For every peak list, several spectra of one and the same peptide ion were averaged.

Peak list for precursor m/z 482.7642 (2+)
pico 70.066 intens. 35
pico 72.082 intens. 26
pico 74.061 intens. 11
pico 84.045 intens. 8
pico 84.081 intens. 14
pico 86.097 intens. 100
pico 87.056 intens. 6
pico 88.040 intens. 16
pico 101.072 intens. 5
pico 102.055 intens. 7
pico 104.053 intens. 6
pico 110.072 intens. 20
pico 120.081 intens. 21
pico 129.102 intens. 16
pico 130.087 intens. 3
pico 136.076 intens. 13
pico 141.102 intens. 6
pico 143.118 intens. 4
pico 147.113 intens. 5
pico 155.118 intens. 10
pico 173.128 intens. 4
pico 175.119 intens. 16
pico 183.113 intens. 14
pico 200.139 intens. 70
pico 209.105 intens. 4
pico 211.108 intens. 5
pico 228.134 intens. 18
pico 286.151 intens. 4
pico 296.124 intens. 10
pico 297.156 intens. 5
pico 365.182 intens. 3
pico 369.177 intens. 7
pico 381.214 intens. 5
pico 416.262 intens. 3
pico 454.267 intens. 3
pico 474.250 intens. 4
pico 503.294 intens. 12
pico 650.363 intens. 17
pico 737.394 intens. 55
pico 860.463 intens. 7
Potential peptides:
* NLSFSLQR (99%)
Mods: none; Formula: C42H69N13O13; Calculated mass: 963.5138 Da; Share of listed intensity explained: 58%; Residues whose order the peaks leave open: N1-L2, L6-Q7
Labelled peaks:
imm. Q-NH3	84.045
imm. L/I	86.097
a1	87.056
imm. Q	101.072
imm. F	120.081
y1	175.119
a2	200.139
b2-NH3	211.108
b2	228.134
y2-NH3	286.151
b3-H2O	297.156
y3	416.262
precursor-NH3++	474.250
y4	503.294
y5	650.363
y6	737.394

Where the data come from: The biological source of the sample is Escherichia coli. The fragments were produced by HCD.